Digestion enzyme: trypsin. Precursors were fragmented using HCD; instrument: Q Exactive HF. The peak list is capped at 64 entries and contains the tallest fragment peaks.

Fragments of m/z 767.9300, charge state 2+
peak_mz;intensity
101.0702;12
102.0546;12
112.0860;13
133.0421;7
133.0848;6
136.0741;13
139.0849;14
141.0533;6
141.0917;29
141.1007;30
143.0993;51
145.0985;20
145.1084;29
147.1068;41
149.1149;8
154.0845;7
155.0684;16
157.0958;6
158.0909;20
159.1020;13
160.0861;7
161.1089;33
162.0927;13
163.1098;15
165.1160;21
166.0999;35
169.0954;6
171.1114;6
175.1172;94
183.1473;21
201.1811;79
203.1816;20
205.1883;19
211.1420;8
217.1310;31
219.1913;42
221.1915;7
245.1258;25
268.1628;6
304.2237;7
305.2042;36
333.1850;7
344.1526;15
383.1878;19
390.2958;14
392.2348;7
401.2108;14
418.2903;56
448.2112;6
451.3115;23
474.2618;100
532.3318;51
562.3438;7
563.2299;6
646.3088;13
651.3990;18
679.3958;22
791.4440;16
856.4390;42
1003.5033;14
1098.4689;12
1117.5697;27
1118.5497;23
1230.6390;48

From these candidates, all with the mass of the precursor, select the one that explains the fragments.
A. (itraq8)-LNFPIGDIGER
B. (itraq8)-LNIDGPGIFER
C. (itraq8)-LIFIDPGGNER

A, which is (itraq8)-LNFPIGDIGER. Matching b and y ions: 9 for A, 5 for B and 3 for C.

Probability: 0.99
Labelled peaks:
102.05 imm(E)
112.09 imm(R-17)
158.09 y1-17
175.12 y1
268.16 int PIG
344.15 y3-17
383.19 int PIGD
390.30 a1
418.29 b1
474.26 y4
532.33 b2
646.31 y6
651.40 a3
679.40 b3
856.44 y8
1003.50 y9
1117.57 y10